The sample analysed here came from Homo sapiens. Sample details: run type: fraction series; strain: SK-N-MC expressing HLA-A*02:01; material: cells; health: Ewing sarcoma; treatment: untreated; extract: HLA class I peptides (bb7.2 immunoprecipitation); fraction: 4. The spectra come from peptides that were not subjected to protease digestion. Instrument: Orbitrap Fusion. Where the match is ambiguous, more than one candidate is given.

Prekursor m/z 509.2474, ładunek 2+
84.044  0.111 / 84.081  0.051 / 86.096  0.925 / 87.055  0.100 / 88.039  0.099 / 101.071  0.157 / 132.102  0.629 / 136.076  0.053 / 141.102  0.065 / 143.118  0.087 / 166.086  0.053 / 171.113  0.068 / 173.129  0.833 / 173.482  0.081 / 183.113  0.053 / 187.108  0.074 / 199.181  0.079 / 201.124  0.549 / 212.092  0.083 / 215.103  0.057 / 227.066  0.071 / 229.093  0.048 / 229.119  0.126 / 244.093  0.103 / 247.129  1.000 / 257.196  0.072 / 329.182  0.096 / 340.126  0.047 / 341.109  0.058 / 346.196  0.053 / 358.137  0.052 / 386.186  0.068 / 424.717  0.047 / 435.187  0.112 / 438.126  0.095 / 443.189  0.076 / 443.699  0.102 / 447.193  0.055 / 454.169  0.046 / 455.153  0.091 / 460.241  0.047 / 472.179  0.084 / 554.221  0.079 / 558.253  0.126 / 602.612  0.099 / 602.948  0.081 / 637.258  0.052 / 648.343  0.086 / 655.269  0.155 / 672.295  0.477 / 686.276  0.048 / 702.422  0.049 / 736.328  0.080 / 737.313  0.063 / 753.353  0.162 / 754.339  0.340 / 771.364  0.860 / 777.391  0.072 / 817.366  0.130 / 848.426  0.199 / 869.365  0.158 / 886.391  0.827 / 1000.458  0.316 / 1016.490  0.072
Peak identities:
132.102  y1 +L
247.129  y2 +D
346.196  y3 +V
460.241  y4 +N
817.366  y7 +QDN
201.124  b2 +SI
329.182  b3 +Q
558.253  b5 +DN
672.295  b6 +N
771.364  b7 +V
886.391  b8 +D
229.119  y2-H2O
183.113  b2-H2O
655.269  b6-NH3
753.353  b7-H2O
754.339  b7-NH3
869.365  b8-NH3
173.129  a2
187.108  internal VD-CO
215.103  internal VD
229.093  internal NN
244.093  internal QD
358.137  internal QDN
443.189  internal DNNV
472.179  internal QDNN
84.044  imm(Q-NH3)
86.096  imm(L/I)
87.055  imm(N)
88.039  imm(D)
101.071  imm(Q)
First choice: SIQDNNVDL (confidence 99%)
Mods: none
Chemical formula: C41H68N12O18
Theoretical neutral mass: 1016.4775 Da
Precursor error: +2.7 ppm
Bonds covered: 6 of 8
Measured neutral mass: 1016.480 Da